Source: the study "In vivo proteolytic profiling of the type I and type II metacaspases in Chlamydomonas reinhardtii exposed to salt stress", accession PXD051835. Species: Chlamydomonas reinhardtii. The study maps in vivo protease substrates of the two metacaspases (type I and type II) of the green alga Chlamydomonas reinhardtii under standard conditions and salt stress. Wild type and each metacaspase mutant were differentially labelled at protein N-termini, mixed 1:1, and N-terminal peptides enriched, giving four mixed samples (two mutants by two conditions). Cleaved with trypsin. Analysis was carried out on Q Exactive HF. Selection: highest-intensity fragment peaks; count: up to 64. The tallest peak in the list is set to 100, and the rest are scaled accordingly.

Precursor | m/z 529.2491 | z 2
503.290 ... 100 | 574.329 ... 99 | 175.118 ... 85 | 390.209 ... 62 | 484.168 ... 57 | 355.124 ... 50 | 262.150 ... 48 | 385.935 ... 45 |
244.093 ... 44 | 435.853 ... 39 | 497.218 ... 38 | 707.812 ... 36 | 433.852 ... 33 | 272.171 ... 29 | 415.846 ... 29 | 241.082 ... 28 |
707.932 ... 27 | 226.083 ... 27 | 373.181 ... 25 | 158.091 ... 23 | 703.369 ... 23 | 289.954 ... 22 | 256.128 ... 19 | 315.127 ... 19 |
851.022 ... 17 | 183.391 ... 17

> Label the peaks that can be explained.
| m/z | ion |
|---|---|
| 158.091 | y1-NH3 |
| 175.118 | y1 |
| 226.083 | int. EN-H2O |
| 241.082 | b2 |
| 244.093 | int. EN |
| 262.150 | y2 |
| 315.127 | int. NEA |
| 355.124 | b3 |
| 373.181 | y3-NH3 |
| 390.209 | y3 |
| 484.168 | b4 |
| 503.290 | y4 |
| 574.329 | y5 |
| 703.369 | y6 |

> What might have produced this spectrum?
[-17.0265]-QENEALQSR [very strong, 99%]